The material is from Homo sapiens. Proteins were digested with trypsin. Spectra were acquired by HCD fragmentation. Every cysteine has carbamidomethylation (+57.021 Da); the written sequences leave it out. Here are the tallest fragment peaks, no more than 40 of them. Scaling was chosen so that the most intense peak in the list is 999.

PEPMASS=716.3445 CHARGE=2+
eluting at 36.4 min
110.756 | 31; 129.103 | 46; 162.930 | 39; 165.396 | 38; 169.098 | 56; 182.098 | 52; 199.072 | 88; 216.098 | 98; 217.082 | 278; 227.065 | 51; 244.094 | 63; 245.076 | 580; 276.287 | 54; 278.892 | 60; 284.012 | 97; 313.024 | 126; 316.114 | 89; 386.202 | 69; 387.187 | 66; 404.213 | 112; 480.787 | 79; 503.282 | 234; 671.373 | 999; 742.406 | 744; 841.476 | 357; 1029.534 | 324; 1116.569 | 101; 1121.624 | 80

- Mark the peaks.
  129.103	y1-H2O
169.098	internal-AP
216.098	internal-ASG
217.082	a2
227.065	b2-H2O
245.076	b2
316.114	b3
386.202	y3-H2O
387.187	y3-NH3
404.213	y3
503.282	y4
671.373	y6
742.406	y7
841.476	y8
1029.534	y10
1116.569	y11

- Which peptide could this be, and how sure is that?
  {"N[+0.9840]EASGMVAPAVQEK": "99%"}

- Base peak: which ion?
  m/z 671.373 is due to y6, that is, the last 6 residues (PAVQEK), charge 1+.

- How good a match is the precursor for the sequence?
  The error is +2.3 ppm relative to the theoretical m/z of 716.3428.